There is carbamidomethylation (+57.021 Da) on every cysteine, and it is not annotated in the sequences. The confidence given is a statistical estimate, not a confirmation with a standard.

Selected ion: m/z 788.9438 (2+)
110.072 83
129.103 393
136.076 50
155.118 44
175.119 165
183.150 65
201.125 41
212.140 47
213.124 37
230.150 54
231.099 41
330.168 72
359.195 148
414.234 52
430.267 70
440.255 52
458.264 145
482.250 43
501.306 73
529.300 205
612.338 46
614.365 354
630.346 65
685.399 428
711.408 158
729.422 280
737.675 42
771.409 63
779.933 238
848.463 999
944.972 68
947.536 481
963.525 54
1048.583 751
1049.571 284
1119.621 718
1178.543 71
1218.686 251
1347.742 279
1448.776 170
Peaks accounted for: {"y1": 175.119, "y6": 614.365, "y7": 685.399, "y8": 848.463, "y9": 947.536, "y10": 1048.583, "y11": 1119.621, "y12": 1218.686, "y13": 1347.742, "y14": 1448.776, "b2": 230.150, "b3": 359.195, "b4": 458.264, "b5": 529.300, "b6": 630.346, "b7": 729.422, "b9": 963.525, "b2-H2O": 212.140, "b2-NH3": 213.124, "b4-H2O": 440.255, "b6-H2O": 612.338, "b7-H2O": 711.408, "a4": 430.267, "a5": 501.306, "prec-H2O++": 779.933, "internal-TV": 201.125, "internal-TE": 231.099, "internal-TEV": 330.168, "immonium Y": 136.076}
Candidates:
- KTEVATVYAPALSAR, probability 99%
PTMs: none; Monoisotopic mass: 1575.8621 Da; Precursor mass error: +7.0 ppm; Explained intensity: 84%; Source protein: Inhibitory synaptic factor 2A (INSYN2A, Q6ZSG2); Protein positions: 250-264; Protein's organism: Homo sapiens

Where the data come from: The sample was taken from Homo sapiens. Dissociation method: HCD.